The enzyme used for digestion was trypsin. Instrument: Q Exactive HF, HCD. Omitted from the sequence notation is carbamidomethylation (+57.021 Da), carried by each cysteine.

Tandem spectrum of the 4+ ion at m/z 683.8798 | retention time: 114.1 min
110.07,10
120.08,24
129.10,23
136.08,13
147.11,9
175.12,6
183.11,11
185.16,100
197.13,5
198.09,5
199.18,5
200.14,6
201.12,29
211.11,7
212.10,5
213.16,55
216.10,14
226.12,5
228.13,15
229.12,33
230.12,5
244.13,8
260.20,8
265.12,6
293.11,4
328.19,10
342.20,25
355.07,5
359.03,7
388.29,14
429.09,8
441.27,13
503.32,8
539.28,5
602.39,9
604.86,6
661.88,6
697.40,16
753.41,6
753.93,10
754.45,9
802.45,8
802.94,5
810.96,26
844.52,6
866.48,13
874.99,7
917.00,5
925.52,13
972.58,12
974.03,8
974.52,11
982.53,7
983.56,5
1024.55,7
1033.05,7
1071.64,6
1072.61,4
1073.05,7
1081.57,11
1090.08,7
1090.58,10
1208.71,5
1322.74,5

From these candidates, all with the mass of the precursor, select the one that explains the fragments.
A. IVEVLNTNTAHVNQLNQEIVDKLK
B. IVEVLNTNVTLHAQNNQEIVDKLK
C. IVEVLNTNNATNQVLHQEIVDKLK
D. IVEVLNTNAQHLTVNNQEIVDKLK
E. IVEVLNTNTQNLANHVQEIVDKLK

Best fit: E
b and y ion matches: 15 for A, 14 for B, 14 for C, 14 for D and 23 for E.

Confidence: 99%
Fragment annotation: [(147.11, "y1"), (260.20, "y2"), (388.29, "y3"), (503.32, "y4"), (602.39, "y5"), (844.52, "y7"), (972.58, "y8"), (1071.64, "y9"), (1208.71, "y10"), (604.86, "y10++"), (1322.74, "y11"), (661.88, "y11++"), (697.40, "y12++"), (753.93, "y13++"), (810.96, "y14++"), (874.99, "y15++"), (925.52, "y16++"), (982.53, "y17++"), (1033.05, "y18++"), (1090.08, "y19++"), (213.16, "b2"), (342.20, "b3"), (441.27, "b4"), (129.10, "y1-H2O"), (802.45, "y14-NH3++"), (917.00, "y16-NH3++"), (974.03, "y17-NH3++"), (1024.55, "y18-NH3++"), (1081.57, "y19-NH3++"), (185.16, "a2"), (198.09, "int(NT-H2O)"), (200.14, "int(LN-CO)"), (201.12, "int(VE-CO)"), (211.11, "int(VE-H2O)"), (216.10, "int(NT)"), (228.13, "int(LN)"), (229.12, "int(VE)"), (244.13, "int(DK)"), (328.19, "int(VEV)"), (110.07, "H immonium"), (1090.58, "y19++ iso1")]